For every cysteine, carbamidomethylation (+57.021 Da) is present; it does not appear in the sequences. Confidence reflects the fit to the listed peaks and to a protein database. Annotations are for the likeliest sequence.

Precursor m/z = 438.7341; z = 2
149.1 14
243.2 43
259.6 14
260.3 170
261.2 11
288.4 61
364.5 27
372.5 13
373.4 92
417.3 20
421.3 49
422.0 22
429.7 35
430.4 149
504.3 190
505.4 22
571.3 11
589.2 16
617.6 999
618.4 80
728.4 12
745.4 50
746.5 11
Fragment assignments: 288.4 [y2 +LR], 417.3 [y3 +E], 504.3 [y4 +S], 617.6 [y5 +L], 745.4 [y6 +Q], 260.3 [b2 +MQ], 364.5 [y6-18^2], 243.2 [b2-17], 373.4 [b3 or y6^2], 429.7 [prec-18^2], 505.4 [y4 iso1], 618.4 [y5 iso1], 746.5 [y6 iso1]
Possible sequences:
* MQLSELR (0.99)
PTMs: none; Chemical formula: C36H65N11O12S; Theoretical neutral mass: 875.4535 Da; Precursor mass error: +0.2 ppm; Intensity explained: 85%; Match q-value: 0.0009; Protein match: Ribosome-recycling factor (frr, B1XJ13); Measured neutral mass: 875.454 Da; Order not shown by the fragments: L6-R7

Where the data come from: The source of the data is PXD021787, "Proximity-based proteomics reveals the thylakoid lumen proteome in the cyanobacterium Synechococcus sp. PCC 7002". The study's record names Synechococcus sp. and Picosynechococcus sp. PCC 7002. Conditions of this sample: strain: PCC 7002; material: cells; medium: A+ medium, 37 °C, continuous light; treatment: biotin-phenol 2.5 mM 30 min then H2O2 10 mM 1 min (APEX2 labelling); extract: streptavidin enrichment of biotinylated proteins, on-bead trypsin digest. Digest: trypsin. Data were collected on Q Exactive HF-X. Low-resolution MS/MS; allow 0.5 m/z on fragment masses.